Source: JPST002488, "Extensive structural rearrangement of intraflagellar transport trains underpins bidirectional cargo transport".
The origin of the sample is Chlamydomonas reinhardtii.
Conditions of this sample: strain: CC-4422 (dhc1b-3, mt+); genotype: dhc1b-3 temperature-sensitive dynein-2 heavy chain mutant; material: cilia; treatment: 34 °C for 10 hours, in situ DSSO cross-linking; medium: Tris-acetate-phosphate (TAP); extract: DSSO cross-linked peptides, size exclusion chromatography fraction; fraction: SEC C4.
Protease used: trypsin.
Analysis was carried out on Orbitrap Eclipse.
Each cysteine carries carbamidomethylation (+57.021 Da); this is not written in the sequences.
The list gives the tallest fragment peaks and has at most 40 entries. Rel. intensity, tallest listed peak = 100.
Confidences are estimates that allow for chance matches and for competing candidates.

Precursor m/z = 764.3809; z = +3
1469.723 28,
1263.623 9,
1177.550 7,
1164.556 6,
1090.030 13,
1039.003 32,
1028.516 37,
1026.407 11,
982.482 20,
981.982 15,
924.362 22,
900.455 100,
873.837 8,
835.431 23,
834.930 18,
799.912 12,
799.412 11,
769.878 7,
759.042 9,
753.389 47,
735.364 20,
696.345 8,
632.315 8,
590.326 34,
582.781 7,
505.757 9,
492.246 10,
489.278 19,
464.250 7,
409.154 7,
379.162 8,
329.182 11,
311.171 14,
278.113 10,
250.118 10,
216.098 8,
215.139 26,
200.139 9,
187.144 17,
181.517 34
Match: ITNYMAKPMNVQFYTSQVR [confident, 99%]
Modifications: none
Calculated mass: 2290.1238 Da
Share of listed intensity explained: 85%
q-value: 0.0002
Species: Chlamydomonas reinhardtii
Neutral mass: 2290.121 Da
Residues whose order the peaks leave open: I1-T2, P8-N10, S16-R19
Peak annotations: 187.14 a2, 200.14 AK internal, 215.14 b2, 216.10 TN internal, 250.12 NY-CO internal, 278.11 NY internal, 311.17 b3-H2O, 329.18 b3, 379.16 TNY internal, 409.15 NYM internal, 464.25 a4, 489.28 y4, 492.25 b4, 505.76 y8-H2O 2+, 582.78 b10 2+, 590.33 y5, 632.32 b11 2+, 696.35 b12 2+, 735.36 y12 2+, 753.39 y6, 769.88 b13 2+, 799.41 y13 2+, 799.91 y13 2+ M+1, 834.93 y14 2+, 835.43 y14 2+ M+1, 900.46 y7, 981.98 y16 2+, 982.48 y16 2+ M+1, 1028.52 y8, 1039.00 y17 2+, 1164.56 b10, 1263.62 b11, 1469.72 y12